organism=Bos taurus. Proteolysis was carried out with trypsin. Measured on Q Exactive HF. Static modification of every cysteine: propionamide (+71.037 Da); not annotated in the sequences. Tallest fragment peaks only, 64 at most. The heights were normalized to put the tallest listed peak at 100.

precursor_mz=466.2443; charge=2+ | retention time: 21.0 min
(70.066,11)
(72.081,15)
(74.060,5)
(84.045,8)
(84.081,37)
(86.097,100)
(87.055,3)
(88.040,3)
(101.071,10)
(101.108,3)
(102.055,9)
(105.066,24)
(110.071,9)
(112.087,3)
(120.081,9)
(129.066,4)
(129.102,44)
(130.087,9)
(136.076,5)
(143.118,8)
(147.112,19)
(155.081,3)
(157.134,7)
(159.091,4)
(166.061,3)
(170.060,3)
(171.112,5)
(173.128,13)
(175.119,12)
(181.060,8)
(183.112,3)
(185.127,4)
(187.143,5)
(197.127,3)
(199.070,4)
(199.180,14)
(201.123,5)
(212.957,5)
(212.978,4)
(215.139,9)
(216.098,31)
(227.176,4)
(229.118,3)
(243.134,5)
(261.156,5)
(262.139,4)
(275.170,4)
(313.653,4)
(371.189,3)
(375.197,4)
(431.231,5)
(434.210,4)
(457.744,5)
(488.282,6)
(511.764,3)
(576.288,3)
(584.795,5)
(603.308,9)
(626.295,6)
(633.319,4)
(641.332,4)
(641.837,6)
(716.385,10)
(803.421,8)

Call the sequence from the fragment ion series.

Taking the precursor at m/z 466.2443 with its charge of 2+, we get a neutral mass of 930.474 Da.

y ions in order from the C-terminus, measured from water plus a proton (19.018):
y1 147.112: +128.094 = K
y2 261.156: +114.044 = N
y3 375.197: +114.041 = N
y4 488.282: +113.085 = L/I
y5 603.308: +115.026 = D
y6 716.385: +113.077 = L/I
How far from the last y ion to MH+? 215.10 = possibly N + T, or Q + S

Combined: [215.10]LDLNNK. These steps give only the mass of each gap. Any L could be I.

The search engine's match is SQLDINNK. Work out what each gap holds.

215.10 = SQ (calculated 215.091)
Its calculated mass is 930.477 Da, and the precursor gives 930.474.

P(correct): 99%
Peaks accounted for:
mz,ion
84.05,imm. Q-NH3
84.08,imm. K-NH3
86.10,imm. L/I
87.06,imm. N
88.04,imm. D
101.07,imm. Q
101.11,imm. K
129.10,y1-H2O
130.09,y1-NH3
147.11,y1
199.07,b2-NH3
216.10,b2
261.16,y2
375.20,y3
488.28,y4
603.31,y5
716.39,y6